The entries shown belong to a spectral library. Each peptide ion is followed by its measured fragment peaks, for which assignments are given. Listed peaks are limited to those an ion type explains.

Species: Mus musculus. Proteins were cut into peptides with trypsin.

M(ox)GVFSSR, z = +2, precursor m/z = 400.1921
112.087:8 [immonium R-NH3]
120.081:35 [immonium F]
141.066:8 [b2-CH4SO]
158.092:13 [y1-NH3]
175.119:55 [y1]
177.069:9 [a2]
205.064:21 [b2]
240.134:21 [b3-CH4SO]
245.123:6 [y2-NH3]
262.151:12 [y2]
276.138:5 [a3]
304.132:19 [b3]
349.182:33 [y3]
368.192:41 [parent-CH4SO^2]
391.677:16 [parent-NH3^2]
478.238:6 [y4-H2O]
496.250:100 [y4]
595.316:17 [y5]
652.341:33 [y6]
Match confidence: 0.99

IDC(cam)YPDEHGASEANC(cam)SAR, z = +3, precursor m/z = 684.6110
110.071:13 [immonium H]
133.043:30 [immonium C(cam)]
136.076:16 [immonium Y]
175.119:15 [y1]
201.123:22 [a2]
229.118:24 [b2]
267.108:7 [internal EH]
276.064:15 [internal DC(cam)]
296.106:30 [internal C(cam)Y-CO]
324.099:7 [internal C(cam)Y]
342.130:9 [internal PDE]
361.152:6 [a3]
389.147:22 [b3]
479.189:9 [internal PDEH]
493.219:6 [y4]
580.248:23 [y11^2]
607.256:13 [y5]
635.762:8 [y12-H2O^2]
644.768:13 [y12^2]
678.301:15 [y6]
702.278:6 [y13^2]
741.802:12 [y14-H2O^2]
750.809:100 [y14^2]
807.339:8 [y7]
823.830:6 [y15-NH3^2]
832.341:25 [y15^2]
894.369:22 [y8]
912.355:17 [y16^2]
965.411:14 [y9]
969.870:30 [y17^2]
1022.429:55 [y10]
1159.490:17 [y11]
1288.537:6 [y12]
1500.615:11 [y14]
Match confidence: 0.99